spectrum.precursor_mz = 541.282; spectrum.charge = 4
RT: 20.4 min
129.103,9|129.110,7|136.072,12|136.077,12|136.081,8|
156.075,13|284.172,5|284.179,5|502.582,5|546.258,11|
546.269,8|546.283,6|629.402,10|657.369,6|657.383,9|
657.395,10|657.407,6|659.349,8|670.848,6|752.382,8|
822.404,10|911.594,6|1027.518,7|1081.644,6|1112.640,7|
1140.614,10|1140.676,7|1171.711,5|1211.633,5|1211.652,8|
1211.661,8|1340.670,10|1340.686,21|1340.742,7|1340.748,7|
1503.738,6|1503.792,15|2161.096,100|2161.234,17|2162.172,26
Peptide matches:
  LRKMGAPESGLAEYLFDKH (almost certain)
Molecular formula: C97H152N26O28S | Calculated monoisotopic mass: 2161.0990 Da | Share of listed intensity explained: 30% | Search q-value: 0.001 | Protein match: Ferritin heavy chain (FTH1, P02794) | Organism: Homo sapiens | Residues whose order the peaks leave open: L1-A6, P7-G10, F16-D17
Peak labels:
129.103,9 unknown|129.110,7 unknown|136.072,12 unknown|136.077,12 Imm-Y|136.081,8 unknown|
156.075,13 y1|284.172,5 y2|284.179,5 unknown|502.582,5 y13+++|546.258,11 unknown|
546.269,8 y4|546.283,6 unknown|629.402,10 unknown|657.369,6 unknown|657.383,9 b6|
657.395,10 unknown|657.407,6 unknown|659.349,8 y5|670.848,6 b13++|752.382,8 b14++|
822.404,10 y6|911.594,6 unknown|1027.518,7 b10|1081.644,6 unknown|1112.640,7 unknown|
1140.614,10 b11|1140.676,7 unknown|1171.711,5 unknown|1211.633,5 unknown|1211.652,8 unknown|
1211.661,8 b12|1340.670,10 unknown|1340.686,21 b13|1340.742,7 unknown|1340.748,7 unknown|
1503.738,6 b14|1503.792,15 unknown|2161.096,100 unknown|2161.234,17 unknown|2162.172,26 unknown

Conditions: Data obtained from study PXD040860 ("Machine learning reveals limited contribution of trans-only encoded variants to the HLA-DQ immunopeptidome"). Organism of origin: Homo sapiens. The sample: run type: fraction series; strain: IHW09093; material: HLA-homozygous B lymphoblastoid cells; medium: RPMI with 15% fetal bovine serum and sodium pyruvate; extract: HLA-DQ-bound peptides (SPVL3 antibody affinity eluate); fraction: RP-HPLC fraction 23. Digestion enzyme: none used. Run on TripleTOF 5600.